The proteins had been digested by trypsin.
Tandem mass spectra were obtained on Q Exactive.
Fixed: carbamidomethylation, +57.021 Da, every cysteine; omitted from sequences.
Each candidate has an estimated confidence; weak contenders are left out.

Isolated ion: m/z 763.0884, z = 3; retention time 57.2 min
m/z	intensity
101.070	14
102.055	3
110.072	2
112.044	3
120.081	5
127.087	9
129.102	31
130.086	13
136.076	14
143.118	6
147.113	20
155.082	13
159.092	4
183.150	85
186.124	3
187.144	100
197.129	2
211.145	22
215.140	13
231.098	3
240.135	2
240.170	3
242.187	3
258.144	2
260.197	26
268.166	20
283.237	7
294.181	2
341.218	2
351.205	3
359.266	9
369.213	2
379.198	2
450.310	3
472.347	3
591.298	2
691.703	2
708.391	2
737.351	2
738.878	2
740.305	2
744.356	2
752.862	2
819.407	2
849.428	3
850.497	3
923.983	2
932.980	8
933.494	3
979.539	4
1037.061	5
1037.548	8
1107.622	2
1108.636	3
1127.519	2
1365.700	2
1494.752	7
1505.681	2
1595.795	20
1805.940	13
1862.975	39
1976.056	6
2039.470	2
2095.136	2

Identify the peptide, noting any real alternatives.
TIPLGPLTEEEKENYTLVLK (99%)

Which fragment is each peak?
y1: 147.113
y2: 260.197
y3: 359.266
y4: 472.347
y7: 850.497
y8: 979.539
y9: 1107.622
y11: 1365.700
y12: 1494.752
y13: 1595.795
y15: 1805.940
y16: 1862.975
y17: 1976.056
y18²⁺: 1037.061
y18³⁺: 691.703
b2: 215.140
y1-H2O: 129.102
y1-NH3: 130.086
y2-H2O: 242.187
y12-H2O²⁺: 738.878
b2-H2O: 197.129
b3-H2O: 294.181
b15-NH3²⁺: 849.428
a2: 187.144
internal GP-CO: 127.087
internal GP: 155.082
internal IP-CO: 183.150
internal IP: 211.145
internal TE: 231.098
internal EK-H2O: 240.135
internal EK: 258.144
internal PLG: 268.166
internal GPLT: 369.213
E immonium: 102.055
Y immonium: 136.076